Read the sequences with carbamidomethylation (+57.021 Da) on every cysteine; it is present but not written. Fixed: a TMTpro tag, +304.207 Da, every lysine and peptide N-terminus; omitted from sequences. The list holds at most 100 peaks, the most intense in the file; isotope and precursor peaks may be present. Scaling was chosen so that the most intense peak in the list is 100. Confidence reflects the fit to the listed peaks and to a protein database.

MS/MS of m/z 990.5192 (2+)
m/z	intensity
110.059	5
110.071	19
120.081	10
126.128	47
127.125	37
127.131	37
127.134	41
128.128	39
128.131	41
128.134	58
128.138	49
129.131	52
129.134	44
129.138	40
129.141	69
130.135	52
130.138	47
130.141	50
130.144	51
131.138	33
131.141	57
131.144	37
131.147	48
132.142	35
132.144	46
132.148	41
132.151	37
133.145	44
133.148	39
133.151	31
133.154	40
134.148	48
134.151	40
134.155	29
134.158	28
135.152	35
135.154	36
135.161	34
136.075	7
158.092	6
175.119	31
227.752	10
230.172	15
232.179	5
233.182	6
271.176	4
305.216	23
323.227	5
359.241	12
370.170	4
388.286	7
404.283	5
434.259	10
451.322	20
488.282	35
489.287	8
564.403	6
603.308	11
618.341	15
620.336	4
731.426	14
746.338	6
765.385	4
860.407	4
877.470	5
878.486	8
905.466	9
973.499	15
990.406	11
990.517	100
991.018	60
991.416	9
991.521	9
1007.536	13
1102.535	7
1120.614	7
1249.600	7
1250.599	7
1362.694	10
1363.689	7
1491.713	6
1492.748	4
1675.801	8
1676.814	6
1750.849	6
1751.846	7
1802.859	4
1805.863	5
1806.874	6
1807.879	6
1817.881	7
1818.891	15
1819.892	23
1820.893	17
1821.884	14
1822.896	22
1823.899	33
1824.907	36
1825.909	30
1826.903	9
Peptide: PSELFELQEDEALR
Confidence in the match: near certain, 99%
Could also be: none
Mods: only the fixed ones
Matched intensity: 83%
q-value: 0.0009
Protein match: Kinetochore-associated protein 1 (KNTC1, P50748)
Residues: 1834-1847
Peak assignments:
120.081	immonium F
126.128	tag reporter
127.125	tag reporter
127.131	tag reporter
127.134	tag reporter
128.128	tag reporter
128.131	tag reporter
128.134	tag reporter
128.138	tag reporter
129.131	tag reporter
129.134	tag reporter
129.138	tag reporter
129.141	tag reporter
130.135	tag reporter
130.138	tag reporter
130.141	tag reporter
130.144	tag reporter
131.138	tag reporter
131.141	tag reporter
131.144	tag reporter
131.147	tag reporter
132.142	tag reporter
132.144	tag reporter
132.148	tag reporter
132.151	tag reporter
133.145	tag reporter
133.148	tag reporter
133.151	tag reporter
133.154	tag reporter
134.148	tag reporter
134.151	tag reporter
134.155	tag reporter
134.158	tag reporter
135.152	tag reporter
135.154	tag reporter
135.161	tag reporter
158.092	y1-17
175.119	y1
271.176	y2-17
305.216	whole tag
359.241	y3
488.282	y4
489.287	y4 M+1
603.308	y5
618.341	b3
731.426	b4
860.407	y7
878.486	b5
973.499	y8
990.517	precursor^2+
991.018	precursor^2+ M+1
991.521	precursor^2+ M+2
1007.536	b6
1102.535	y9
1120.614	b7
1249.600	y10
1250.599	y10 M+1
1362.694	y11
1363.689	y11 M+1
1491.713	y12
1492.748	b10
1675.801	b12-17
1676.814	b12-17 M+1

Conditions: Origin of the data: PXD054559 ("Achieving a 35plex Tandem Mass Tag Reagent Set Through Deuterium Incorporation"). The sample was taken from Homo sapiens. Conditions of this sample: material: cells. The enzyme used for digestion was trypsin. Spectra were acquired by HCD fragmentation.